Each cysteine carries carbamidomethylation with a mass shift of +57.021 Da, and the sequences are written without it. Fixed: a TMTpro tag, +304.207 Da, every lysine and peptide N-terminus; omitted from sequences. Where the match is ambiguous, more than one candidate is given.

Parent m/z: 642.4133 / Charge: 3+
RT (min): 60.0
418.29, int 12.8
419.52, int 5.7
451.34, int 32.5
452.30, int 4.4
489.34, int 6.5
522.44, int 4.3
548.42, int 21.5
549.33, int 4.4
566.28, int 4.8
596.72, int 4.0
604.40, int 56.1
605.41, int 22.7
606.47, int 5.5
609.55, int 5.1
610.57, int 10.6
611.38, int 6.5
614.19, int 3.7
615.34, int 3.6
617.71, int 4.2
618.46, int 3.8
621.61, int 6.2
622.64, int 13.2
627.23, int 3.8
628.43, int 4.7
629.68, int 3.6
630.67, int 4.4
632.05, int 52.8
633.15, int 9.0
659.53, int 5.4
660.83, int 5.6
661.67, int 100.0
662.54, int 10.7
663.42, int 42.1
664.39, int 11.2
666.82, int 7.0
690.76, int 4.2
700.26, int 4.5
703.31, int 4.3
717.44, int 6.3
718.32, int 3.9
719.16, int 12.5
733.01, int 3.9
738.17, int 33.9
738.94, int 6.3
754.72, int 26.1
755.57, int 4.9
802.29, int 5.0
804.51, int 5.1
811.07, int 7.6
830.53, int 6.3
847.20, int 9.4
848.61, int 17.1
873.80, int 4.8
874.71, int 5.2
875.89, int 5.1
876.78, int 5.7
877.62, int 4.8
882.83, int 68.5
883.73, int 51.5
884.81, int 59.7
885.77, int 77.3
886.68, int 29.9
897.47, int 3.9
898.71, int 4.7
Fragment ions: {"451.34": "y1", "566.28": "y2", "663.42": "y3", "661.67": "y6(2+)", "719.16": "y7(2+)", "754.72": "y8(2+)", "418.29": "b1", "489.34": "b2", "604.40": "b3", "717.44": "b4", "830.53": "b5", "632.05": "b6(2+)", "738.17": "b8(2+)", "548.42": "y4(2+) or y2-H2O", "452.30": "y1 13C", "605.41": "b3 13C", "664.39": "y3 13C"}
Best candidate: IAN[+0.9840]LLKPDK 0.99
Intensity explained: 46%; Backbone bonds with an ion: 8 of 8; From protein: Retinol-binding protein 1 (RBP1, P09455); Location: 33-41; Protein's organism: Homo sapiens

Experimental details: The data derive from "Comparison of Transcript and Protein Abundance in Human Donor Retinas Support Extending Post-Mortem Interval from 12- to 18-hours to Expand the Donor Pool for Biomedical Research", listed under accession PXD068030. Biological source: Homo sapiens. Sample conditions: material: retina (macular punch inferior to fovea); mixed in multiplex: post-mortem interval 12 h and 18 h, 7 donors; fraction: high pH fraction 33% acetonitrile. The peptides come from proteins digested with trypsin. Instrument: Orbitrap Eclipse, CID. Low-resolution MS/MS; allow 0.5 m/z on fragment masses.